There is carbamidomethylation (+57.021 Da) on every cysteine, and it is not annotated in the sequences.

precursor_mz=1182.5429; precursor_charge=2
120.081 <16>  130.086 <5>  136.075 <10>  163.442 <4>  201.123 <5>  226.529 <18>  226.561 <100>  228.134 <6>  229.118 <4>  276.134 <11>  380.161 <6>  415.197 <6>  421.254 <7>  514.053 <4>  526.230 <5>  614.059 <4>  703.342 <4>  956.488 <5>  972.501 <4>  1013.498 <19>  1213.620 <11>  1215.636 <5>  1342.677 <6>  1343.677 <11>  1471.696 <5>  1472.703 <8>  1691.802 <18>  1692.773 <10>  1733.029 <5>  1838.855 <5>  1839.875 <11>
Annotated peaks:
  120.081 imm. F
  136.075 imm. Y
  380.161 b3-H2O
  421.254 y3
  526.230 b4
  956.488 y8
  1013.498 y9
  1213.620 y11
  1342.677 y12
  1471.696 y13
  1472.703 y13 isotope
  1691.802 y15
  1838.855 y16
Candidate: YSFQFGYEESIGYVTGDFVR (confidence 90%)
Mods: none; Chemical formula: C111H150N24O34; Calculated mass: 2363.0746 Da; Error: -1.4 ppm; Protein match: Phospho-sugar mutase (CBS1_03985, A0ABX5QRM6); Protein positions: 392-411; Precursor neutral mass: 2363.071 Da; Residues whose order the peaks leave open: Y1-Q4, G6-Y7, S10-I11, Y13-D17, F18-R20

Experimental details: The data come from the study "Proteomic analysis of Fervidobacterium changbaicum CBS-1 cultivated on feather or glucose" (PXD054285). Sample origin: Fervidobacterium changbaicum. Proteins were proteolysed with trypsin. Instrument for these spectra: Orbitrap Exploris 480.